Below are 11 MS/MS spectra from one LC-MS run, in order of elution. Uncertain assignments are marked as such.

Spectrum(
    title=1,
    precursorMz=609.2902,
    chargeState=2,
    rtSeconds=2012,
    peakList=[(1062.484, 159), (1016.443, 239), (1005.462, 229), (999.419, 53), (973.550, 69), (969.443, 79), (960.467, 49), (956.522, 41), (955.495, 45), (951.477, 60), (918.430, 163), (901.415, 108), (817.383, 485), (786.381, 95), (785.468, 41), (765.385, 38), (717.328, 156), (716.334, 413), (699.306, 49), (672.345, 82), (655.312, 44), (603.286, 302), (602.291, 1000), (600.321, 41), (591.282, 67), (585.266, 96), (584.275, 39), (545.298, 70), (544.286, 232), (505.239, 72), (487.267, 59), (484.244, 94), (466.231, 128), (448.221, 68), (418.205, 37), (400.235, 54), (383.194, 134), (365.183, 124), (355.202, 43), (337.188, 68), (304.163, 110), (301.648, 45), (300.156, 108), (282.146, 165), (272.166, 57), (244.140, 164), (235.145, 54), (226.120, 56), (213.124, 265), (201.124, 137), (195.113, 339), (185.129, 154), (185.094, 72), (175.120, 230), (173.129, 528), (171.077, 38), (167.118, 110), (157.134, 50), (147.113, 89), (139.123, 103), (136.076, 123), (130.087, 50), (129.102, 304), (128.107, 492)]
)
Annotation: 175.120 = y1 +R | 304.163 = y2 +E | 418.205 = y3 +N | 505.239 = y4 +S | 602.291 = y5 +P | 301.648 = y5++ | 716.334 = y6 +N | 817.383 = y7 +T | 918.430 = y8 +T | 1005.462 = y9 +S | 1062.484 = y10 +G | 213.124 = b2 +[Acetyl]-LG | 300.156 = b3 +S | 584.275 = y5-H2O | 585.266 = y5-NH3 | 699.306 = y6-NH3 | 195.113 = b2-H2O | 282.146 = b3-H2O | 383.194 = b4-H2O | 484.244 = b5-H2O | 128.107 = a1 | 185.129 = a2 | 185.094 = int(PS)
Possible peptides:
#1 [Acetyl]-LGSTTNPSNER - fairly confident

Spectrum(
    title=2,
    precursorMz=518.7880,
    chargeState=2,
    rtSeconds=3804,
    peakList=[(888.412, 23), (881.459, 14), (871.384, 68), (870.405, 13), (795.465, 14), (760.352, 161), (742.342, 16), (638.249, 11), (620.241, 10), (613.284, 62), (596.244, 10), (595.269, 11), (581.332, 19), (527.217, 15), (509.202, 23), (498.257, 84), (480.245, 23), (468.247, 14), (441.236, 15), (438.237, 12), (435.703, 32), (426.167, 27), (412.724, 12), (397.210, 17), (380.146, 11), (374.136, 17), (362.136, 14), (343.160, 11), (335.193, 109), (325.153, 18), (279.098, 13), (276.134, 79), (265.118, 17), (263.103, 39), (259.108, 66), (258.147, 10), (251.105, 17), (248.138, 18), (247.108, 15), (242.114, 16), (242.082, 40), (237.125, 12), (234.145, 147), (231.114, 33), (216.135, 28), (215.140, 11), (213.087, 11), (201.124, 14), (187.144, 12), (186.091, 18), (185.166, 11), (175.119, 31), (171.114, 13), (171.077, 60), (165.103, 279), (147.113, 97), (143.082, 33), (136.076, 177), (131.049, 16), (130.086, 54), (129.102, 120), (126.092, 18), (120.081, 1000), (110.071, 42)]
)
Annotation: 147.113 = y1 +K | 234.145 = y2 +S | 397.210 = y3 +Y | 468.247 = y4 +A | 581.332 = y5 +I | 795.465 = y7 +TL | 171.077 = b2 +[Delta:H(2)C(2)]-SG | 242.114 = b3 +A | 343.160 = b4 +T | 129.102 = y1-H2O | 130.086 = y1-NH3 | 216.135 = y2-H2O | 325.153 = b4-H2O | 438.237 = b5-H2O | 143.082 = a2 | 136.076 = imm. Y
Possible peptides:
#1 [Delta:H(2)C(2)]-SGATLIAYSK - fairly confident

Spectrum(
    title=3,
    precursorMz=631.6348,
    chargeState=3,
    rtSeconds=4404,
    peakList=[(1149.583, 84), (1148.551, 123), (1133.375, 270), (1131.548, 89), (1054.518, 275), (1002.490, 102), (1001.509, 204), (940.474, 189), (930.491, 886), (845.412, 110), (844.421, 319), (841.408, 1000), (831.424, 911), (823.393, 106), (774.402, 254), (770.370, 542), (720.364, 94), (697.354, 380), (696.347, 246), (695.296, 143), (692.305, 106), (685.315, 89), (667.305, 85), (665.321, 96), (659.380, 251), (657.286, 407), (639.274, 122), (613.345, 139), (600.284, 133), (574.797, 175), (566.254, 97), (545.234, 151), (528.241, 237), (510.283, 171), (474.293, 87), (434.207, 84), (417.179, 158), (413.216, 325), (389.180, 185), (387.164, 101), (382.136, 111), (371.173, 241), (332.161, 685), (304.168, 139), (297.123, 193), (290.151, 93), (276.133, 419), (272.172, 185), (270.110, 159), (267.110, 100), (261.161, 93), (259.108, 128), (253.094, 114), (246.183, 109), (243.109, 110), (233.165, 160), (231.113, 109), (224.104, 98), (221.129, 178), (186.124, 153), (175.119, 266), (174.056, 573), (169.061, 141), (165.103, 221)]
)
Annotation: 413.216 = y3 +HEK | 528.241 = y4 +D | 657.286 = y5 +E | 770.370 = y6 +L | 841.408 = y7 +A | 940.474 = y8 +V | 1054.518 = y9 +N | 665.321 = y11++ +FQ | 639.274 = y5-H2O | 823.393 = y7-H2O | 169.061 = b2-H2O | 270.110 = b3-H2O | 417.179 = b4-H2O | 545.234 = b5-H2O | 692.305 = b6-H2O | 382.136 = int(EDH) | 434.207 = int(GTFQ)
Possible peptides:
#1 EGTFQFQNVALEDHEK with an M+1 precursor - confident

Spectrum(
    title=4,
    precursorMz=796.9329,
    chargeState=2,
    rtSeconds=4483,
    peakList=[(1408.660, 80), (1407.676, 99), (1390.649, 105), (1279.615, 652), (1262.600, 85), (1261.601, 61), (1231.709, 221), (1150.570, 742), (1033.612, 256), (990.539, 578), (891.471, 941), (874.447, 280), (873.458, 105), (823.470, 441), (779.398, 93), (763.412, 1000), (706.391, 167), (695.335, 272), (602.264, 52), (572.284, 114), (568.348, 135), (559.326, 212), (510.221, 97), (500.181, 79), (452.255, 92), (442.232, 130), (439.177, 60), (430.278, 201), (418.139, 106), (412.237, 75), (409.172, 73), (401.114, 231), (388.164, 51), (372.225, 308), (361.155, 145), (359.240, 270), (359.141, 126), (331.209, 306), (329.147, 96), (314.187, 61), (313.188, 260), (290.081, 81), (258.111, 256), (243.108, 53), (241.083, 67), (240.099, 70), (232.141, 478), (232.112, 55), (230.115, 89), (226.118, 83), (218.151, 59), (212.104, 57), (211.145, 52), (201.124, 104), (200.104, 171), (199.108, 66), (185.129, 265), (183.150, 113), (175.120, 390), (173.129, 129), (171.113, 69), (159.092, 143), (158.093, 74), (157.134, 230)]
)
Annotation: 372.225 = y3 +PQK | 568.348 = y5 +PV | 823.470 = y8 +PSA | 412.237 = y8++ | 1033.612 = y10 +PI | 1231.709 = y12 +PT | 201.124 = b2 +SL | 361.155 = b3 +C[Carbamidomethyl] | 173.129 = a2
Possible peptides:
#1 SLC[Carbamidomethyl]PTPIPSAPVPQK with an M+1 precursor - leaning

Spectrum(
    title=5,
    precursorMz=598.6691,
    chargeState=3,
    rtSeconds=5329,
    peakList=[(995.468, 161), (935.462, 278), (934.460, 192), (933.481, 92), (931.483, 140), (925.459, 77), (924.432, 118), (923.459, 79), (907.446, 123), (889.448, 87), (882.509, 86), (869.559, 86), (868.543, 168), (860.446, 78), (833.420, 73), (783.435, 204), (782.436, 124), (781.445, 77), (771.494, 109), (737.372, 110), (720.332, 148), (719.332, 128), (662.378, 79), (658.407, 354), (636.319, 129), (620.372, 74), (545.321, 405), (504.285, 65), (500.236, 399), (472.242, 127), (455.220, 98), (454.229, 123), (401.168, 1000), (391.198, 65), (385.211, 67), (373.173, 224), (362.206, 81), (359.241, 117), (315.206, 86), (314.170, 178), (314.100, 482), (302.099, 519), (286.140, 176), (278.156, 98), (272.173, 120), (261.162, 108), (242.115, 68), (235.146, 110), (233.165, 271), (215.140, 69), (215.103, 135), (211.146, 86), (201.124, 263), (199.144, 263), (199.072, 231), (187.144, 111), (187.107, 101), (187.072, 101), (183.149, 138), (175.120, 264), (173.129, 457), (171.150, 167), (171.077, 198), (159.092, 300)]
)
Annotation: 175.120 = y1 +R | 359.241 = y3 +AL | 545.321 = y4 +W | 658.407 = y5 +L | 771.494 = y6 +L | 868.543 = y7 +P | 925.459 = b8 | 907.446 = b8-H2O | 454.229 = b8-H2O++ | 235.146 = a2 | 159.092 = imm. W
Possible peptides:
#1 VYHHTLSSPLLWALR with an M+1 precursor - fairly confident

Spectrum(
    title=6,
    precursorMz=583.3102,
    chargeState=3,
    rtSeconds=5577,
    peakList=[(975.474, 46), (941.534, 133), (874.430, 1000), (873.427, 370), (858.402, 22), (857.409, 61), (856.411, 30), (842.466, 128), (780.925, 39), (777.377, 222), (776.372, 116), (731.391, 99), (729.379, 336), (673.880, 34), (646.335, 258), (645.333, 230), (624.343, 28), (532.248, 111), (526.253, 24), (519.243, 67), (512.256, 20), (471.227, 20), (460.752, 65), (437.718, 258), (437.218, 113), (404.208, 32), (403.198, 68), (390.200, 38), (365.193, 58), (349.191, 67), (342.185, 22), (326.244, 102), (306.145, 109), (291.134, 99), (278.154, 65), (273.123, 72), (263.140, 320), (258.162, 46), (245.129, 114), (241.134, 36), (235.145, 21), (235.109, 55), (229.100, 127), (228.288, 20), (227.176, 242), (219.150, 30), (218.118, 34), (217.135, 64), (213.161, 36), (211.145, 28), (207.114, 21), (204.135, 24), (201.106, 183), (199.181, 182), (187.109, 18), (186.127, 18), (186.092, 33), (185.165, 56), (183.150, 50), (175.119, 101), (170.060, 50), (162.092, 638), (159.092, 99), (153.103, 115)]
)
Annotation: 175.119 = y1 +R | 460.752 = y7++ | 624.343 = y10++ +VID | 673.880 = y11++ +V | 731.391 = y12++ +D | 780.925 = y13++ +V | 646.335 = b11-NH3++ | 258.162 = a2 | 159.092 = imm. W
Possible peptides:
#1 WVDVVIDDRLPTYR with an M+1 precursor - leaning

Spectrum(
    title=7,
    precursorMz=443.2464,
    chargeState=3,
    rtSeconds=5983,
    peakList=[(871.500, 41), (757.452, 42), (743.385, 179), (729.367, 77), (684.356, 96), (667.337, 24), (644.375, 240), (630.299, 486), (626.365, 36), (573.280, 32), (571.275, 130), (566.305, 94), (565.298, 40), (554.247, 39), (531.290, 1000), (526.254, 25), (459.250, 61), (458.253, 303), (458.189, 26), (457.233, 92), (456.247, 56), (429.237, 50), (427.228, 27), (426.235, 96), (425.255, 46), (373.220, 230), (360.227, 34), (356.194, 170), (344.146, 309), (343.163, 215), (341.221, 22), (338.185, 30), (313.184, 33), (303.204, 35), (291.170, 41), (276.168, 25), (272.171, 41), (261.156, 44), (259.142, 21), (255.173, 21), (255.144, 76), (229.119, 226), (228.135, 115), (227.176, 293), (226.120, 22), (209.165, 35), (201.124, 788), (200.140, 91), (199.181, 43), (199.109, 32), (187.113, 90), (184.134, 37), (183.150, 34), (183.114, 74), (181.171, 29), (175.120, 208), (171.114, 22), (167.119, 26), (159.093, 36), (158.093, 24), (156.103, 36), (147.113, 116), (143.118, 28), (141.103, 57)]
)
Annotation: 175.120 = y1 +R | 276.168 = y2 +T | 373.220 = y3 +P | 187.113 = y3++ | 531.290 = y5 +SA | 644.375 = y6 +L | 757.452 = y7 +I | 871.500 = y8 +N | 229.119 = b2 +DL | 344.146 = b3 +D | 457.233 = b4 +I | 571.275 = b5 +N | 684.356 = b6 +I | 158.093 = y1-NH3 | 259.142 = y2-NH3 | 356.194 = y3-NH3 | 427.228 = y4-NH3 | 626.365 = y6-H2O | 554.247 = b5-NH3 | 667.337 = b6-NH3 | 201.124 = a2 | 429.237 = a4 | 171.114 = int(PT-CO) | 199.109 = int(PT) | 199.181 = int(IL-CO) | 200.140 = int(IN-CO) | 227.176 = int(IL) | 228.135 = int(IN) | 341.221 = int(INI) | 343.163 = int(DIN) | 456.247 = int(LDIN)
Possible peptides:
#1 DLDINILSAPTR - confident

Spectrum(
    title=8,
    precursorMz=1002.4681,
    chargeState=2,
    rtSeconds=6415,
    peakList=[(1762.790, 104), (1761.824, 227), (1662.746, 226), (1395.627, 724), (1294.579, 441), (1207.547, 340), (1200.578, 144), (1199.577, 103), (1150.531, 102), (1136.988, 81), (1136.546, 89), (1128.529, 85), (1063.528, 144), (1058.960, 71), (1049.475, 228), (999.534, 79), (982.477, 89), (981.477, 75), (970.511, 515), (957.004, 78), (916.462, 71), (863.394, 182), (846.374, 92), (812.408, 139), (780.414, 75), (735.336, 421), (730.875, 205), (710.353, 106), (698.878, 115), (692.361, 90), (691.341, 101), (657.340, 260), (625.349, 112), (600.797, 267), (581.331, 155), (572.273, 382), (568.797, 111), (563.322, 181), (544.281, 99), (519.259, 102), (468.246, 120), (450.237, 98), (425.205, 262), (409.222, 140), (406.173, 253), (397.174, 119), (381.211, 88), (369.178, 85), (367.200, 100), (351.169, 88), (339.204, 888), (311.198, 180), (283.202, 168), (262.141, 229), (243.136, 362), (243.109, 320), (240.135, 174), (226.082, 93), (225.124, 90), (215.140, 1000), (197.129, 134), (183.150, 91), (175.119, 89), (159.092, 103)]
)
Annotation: 262.141 = y2 +DK | 425.205 = y3 +Y | 572.273 = y4 +F | 735.336 = y5 +Y | 863.394 = y6 +Q | 1049.475 = y7 +W | 1150.531 = y8 +T | 1207.547 = y9 +G | 1294.579 = y10 +S | 1395.627 = y11 +T | 1662.746 = y14 +N[Ammonia-loss]GI | 1761.824 = y15 +V | 243.136 = b2 +EI | 846.374 = y6-NH3 | 225.124 = b2-H2O | 692.361 = b7-H2O | 215.140 = a2 | 367.200 = int(IVN[Ammonia-loss]G) | 369.178 = int(N[Ammonia-loss]GIT) | 159.092 = imm. W
Possible peptides:
#1 EIVN[Ammonia-loss]GITSGTWQYFYDK - doubtful

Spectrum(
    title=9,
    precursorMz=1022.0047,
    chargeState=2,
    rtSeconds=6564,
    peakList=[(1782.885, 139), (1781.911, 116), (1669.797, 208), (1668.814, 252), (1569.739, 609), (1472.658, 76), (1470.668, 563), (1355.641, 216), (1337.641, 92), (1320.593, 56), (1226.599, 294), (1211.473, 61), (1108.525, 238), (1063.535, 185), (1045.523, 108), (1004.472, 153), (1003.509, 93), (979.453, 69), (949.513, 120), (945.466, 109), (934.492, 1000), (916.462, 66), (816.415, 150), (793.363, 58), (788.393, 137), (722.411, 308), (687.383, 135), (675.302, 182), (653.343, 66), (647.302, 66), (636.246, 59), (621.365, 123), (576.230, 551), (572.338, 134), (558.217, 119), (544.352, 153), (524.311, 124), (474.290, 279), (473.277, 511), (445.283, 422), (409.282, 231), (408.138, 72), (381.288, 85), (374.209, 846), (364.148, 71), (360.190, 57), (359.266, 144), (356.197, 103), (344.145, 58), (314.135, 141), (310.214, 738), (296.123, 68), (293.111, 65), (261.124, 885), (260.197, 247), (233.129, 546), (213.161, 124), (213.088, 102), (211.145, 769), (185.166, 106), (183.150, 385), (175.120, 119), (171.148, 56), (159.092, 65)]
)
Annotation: 260.197 = y2 +LK | 359.266 = y3 +V | 474.290 = y4 +D | 621.365 = y5 +F | 722.411 = y6 +T | 934.492 = y8 +PD | 1063.535 = y9 +E | 1226.599 = y10 +Y | 1355.641 = y11 +E | 1470.668 = y12 +D | 1569.739 = y13 +V | 1668.814 = y14 +V | 261.124 = b2 +YP | 374.209 = b3 +L | 473.277 = b4 +V | 816.415 = b7 +VDE | 1108.525 = b9 +YE | 1320.593 = b11 +PD | 1045.523 = y9-H2O | 1337.641 = y11-H2O | 356.197 = b3-H2O | 233.129 = a2 | 445.283 = a4 | 183.150 = int(PL-CO) | 185.166 = int(LV-CO) | 211.145 = int(PL) | 213.088 = int(PD) | 213.161 = int(LV) | 293.111 = int(EY) | 296.123 = int(PDT-H2O) | 310.214 = int(PLV) | 314.135 = int(PDT) | 344.145 = int(VDE) | 408.138 = int(DEY) | 409.282 = int(PLVV) | 524.311 = int(PLVVD) | 576.230 = int(PDTFD) | 675.302 = int(PDTFDV)
Possible peptides:
#1 YPLVVDEYEPDTFDVLK with an M+1 precursor - confident

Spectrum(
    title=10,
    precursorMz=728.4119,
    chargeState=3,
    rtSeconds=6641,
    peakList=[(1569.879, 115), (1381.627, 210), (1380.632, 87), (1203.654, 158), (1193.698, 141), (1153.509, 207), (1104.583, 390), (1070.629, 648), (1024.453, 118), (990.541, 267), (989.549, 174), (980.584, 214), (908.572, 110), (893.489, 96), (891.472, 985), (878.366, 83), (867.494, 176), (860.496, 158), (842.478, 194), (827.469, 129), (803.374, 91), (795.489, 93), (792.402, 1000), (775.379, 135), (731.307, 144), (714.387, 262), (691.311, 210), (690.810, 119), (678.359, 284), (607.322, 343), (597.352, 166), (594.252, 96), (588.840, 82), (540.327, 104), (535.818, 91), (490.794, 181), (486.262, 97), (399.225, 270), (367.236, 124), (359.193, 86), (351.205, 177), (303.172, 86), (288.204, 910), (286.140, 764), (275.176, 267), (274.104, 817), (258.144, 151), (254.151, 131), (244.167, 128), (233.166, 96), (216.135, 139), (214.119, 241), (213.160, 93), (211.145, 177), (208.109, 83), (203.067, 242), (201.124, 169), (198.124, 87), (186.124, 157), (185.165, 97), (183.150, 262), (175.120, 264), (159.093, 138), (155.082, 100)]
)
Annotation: 175.120 = y1 +R | 288.204 = y2 +L | 607.322 = y5 +GFD | 678.359 = y6 +A | 792.402 = y7 +N | 891.472 = y8 +V | 990.541 = y9 +V | 1104.583 = y10 +N | 1203.654 = y11 +V | 1569.879 = y15 | 286.140 = b2 +[Carbamidomethyl]-ID | 399.225 = b3 +L | 486.262 = b4 +S | 867.494 = b8 | 980.584 = b9 +I | 490.794 = b9++ | 540.327 = b10++ +V | 1193.698 = b11 +N | 597.352 = b11++ | 775.379 = y7-NH3 | 588.840 = b11-NH3++ | 258.144 = a2 | 155.082 = int(PG) | 185.165 = int(VI-CO) | 186.124 = int(VN-CO) | 198.124 = int(SK-H2O) | 201.124 = int(LS) | 213.160 = int(VI) | 214.119 = int(VN) | 216.135 = int(SK) | 254.151 = int(PGV) | 367.236 = int(PGVI)
Possible peptides:
#1 [Carbamidomethyl]-IDLSKPGVIVNVVNAGFDLR - tentative
#2 ID[Carbamidomethyl]LSKPGVIVNVVNAGFDLR - doubtful

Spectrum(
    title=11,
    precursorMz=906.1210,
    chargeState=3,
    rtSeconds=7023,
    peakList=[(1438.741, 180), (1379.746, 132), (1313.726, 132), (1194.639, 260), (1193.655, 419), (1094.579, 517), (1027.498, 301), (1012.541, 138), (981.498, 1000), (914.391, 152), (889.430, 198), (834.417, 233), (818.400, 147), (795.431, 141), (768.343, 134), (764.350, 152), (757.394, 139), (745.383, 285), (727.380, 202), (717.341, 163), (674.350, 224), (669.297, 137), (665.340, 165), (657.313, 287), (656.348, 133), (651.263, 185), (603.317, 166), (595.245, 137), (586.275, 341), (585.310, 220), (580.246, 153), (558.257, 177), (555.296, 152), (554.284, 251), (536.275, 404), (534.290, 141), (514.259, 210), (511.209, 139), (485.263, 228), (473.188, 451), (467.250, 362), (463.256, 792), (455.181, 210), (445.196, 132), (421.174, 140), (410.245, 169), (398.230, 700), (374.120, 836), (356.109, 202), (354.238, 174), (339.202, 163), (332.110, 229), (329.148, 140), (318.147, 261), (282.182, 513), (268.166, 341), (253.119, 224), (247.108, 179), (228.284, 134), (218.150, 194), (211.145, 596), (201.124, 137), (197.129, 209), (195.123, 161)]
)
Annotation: 218.150 = y2 +AK | 795.431 = y7 | 981.498 = y9 +GE | 1094.579 = y10 +I | 1193.655 = y11 +V | 1379.746 = y13 +SV | 374.120 = b3 +[Acetyl]-TDD | 473.188 = b4 +V | 586.275 = b5 +L | 657.313 = b6 +A | 1027.498 = b9 +EQL | 201.124 = y2-NH3 | 356.109 = b3-H2O | 455.181 = b4-H2O | 768.343 = b7-H2O | 445.196 = a4 | 329.148 = int(AEQ)
Possible peptides:
#1 [Acetyl]-TDDVLAEQLYM[Oxidation]SVVIGEYETAIAK - doubtful

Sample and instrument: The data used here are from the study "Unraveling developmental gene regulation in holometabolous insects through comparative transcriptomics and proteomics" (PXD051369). Organism(s): Bombyx mori. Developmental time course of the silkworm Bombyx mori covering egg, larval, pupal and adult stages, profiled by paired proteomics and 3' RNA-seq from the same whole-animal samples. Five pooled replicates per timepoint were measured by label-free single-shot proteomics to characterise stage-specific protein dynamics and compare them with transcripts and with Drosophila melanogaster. The sample: material: whole animal; time: pupa, day 3 post-pupation; stage: pupa. The protease here was trypsin. The instrument was Orbitrap Exploris 480, and the fragmentation method was HCD.